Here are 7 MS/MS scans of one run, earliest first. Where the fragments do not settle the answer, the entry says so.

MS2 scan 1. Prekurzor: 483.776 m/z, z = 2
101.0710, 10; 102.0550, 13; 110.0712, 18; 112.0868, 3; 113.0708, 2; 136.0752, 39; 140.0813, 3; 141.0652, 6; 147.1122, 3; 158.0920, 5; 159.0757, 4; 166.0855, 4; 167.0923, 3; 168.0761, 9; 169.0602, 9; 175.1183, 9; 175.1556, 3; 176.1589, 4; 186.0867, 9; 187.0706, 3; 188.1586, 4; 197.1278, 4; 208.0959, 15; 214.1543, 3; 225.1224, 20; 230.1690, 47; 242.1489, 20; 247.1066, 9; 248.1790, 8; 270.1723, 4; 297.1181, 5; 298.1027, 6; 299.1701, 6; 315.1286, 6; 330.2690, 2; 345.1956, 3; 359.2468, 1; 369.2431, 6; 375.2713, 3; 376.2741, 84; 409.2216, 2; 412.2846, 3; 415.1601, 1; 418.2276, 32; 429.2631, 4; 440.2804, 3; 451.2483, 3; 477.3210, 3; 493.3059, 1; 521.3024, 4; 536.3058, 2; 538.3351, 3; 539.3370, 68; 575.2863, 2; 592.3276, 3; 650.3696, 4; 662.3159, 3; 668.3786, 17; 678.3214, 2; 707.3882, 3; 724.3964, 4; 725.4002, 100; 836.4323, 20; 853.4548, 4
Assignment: unknown

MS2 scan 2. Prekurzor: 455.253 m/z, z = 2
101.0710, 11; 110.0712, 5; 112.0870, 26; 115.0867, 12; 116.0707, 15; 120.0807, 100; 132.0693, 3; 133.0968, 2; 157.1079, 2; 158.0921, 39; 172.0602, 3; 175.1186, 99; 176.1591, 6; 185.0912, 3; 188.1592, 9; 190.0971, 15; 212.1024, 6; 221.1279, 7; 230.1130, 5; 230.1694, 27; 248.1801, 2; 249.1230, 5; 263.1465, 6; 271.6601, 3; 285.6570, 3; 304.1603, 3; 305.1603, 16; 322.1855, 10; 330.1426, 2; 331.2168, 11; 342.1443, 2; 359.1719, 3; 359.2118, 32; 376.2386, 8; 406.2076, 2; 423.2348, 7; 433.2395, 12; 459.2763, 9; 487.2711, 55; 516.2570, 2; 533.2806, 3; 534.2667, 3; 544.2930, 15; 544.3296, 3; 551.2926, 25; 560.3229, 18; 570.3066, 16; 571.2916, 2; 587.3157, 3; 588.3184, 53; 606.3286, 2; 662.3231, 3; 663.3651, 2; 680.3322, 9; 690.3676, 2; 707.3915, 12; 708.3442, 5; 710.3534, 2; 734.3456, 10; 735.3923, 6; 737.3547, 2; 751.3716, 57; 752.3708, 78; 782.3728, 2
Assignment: no reliable match

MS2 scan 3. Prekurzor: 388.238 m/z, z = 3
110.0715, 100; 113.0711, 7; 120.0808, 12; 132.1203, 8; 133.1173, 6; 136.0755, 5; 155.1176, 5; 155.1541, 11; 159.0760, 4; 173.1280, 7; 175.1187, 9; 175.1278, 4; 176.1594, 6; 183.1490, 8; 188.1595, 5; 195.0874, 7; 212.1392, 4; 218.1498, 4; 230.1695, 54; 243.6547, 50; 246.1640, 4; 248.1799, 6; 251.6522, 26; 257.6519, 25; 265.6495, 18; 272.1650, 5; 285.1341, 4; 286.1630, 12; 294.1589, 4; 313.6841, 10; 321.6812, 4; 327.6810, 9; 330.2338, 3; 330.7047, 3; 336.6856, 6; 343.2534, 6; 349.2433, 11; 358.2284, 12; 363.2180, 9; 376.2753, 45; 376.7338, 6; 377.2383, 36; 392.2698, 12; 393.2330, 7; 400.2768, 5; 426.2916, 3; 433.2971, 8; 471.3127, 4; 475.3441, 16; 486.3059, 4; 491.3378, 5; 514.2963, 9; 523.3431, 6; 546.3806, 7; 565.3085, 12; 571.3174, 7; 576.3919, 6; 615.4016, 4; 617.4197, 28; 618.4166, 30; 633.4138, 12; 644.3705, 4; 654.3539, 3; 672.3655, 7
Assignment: unassigned

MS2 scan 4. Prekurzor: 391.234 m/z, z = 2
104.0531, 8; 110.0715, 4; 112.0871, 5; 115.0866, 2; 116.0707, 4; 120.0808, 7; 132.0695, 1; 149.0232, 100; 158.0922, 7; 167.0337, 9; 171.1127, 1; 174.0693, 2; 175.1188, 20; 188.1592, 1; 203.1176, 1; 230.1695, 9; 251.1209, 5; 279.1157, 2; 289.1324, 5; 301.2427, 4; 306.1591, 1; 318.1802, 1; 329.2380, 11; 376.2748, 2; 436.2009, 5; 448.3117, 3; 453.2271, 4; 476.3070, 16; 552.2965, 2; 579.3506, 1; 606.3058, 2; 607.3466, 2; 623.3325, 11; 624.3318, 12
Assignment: not identified

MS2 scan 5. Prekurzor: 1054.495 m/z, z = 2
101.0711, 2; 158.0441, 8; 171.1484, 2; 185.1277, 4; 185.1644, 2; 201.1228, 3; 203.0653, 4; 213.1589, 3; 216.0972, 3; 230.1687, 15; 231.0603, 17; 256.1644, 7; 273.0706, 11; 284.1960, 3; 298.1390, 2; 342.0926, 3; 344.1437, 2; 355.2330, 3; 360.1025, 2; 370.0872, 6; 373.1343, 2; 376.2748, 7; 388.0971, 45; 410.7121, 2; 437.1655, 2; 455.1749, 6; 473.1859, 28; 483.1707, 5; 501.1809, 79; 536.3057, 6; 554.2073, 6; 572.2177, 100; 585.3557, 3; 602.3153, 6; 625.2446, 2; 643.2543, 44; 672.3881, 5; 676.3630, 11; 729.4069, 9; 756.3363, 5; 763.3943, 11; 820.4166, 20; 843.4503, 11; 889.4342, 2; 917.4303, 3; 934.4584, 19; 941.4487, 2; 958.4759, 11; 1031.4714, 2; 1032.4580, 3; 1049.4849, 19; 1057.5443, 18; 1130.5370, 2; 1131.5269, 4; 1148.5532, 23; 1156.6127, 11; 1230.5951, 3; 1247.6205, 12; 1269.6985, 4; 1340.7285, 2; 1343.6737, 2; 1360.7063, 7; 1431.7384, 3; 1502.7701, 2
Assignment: unknown

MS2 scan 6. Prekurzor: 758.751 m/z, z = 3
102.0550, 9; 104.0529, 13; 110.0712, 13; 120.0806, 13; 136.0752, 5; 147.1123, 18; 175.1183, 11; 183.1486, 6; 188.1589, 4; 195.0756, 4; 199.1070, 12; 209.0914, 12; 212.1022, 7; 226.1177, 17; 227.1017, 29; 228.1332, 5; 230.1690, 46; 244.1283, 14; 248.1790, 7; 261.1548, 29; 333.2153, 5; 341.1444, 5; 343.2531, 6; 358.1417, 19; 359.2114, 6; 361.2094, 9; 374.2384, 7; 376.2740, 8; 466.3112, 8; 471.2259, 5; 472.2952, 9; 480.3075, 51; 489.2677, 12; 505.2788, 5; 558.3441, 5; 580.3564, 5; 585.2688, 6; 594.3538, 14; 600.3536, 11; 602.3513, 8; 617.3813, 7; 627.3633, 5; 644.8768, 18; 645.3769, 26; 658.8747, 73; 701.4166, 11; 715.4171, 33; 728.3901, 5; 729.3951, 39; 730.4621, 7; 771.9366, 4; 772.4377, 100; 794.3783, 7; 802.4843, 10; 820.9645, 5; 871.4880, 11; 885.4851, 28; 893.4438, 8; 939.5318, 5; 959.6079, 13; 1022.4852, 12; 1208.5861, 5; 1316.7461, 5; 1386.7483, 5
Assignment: none found

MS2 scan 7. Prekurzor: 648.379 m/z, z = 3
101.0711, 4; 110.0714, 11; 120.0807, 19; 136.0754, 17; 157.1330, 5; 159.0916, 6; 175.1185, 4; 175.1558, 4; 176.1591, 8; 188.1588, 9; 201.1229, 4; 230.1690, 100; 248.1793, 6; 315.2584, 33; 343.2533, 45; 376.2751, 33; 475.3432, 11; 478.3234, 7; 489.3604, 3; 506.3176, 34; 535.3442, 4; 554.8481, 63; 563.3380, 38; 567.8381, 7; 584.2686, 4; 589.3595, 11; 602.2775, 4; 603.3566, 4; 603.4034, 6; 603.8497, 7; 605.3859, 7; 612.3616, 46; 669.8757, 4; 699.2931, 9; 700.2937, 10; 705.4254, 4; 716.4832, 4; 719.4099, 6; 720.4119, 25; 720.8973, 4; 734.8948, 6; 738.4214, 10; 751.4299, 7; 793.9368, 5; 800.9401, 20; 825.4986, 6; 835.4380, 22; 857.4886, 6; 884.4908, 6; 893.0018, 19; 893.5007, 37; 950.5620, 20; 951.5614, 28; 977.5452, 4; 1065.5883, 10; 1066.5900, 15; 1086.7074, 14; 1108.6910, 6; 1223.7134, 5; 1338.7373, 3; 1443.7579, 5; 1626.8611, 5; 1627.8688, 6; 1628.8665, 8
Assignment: no reliable match

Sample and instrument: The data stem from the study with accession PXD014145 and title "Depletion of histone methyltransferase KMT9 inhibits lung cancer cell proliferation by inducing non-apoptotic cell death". Material from Homo sapiens was analysed. Cells lysed in RapiGest/HEPES, reduced (DTT), alkylated (iodoacetamide), two-step trypsin digestion, iST desalting, TMT-10plex labelling, high-pH reversed-phase fractionation; nanoLC C18 on Q Exactive Plus, DDA top-10. Sample conditions: strain: A549; material: cells; time: 3 days after transfection; medium: DMEM with 10% fetal calf serum; mixed conditions: siControl and siKMT9alpha knock-down, 4 replicates each. Digest: trypsin. The fragments were produced by HCD.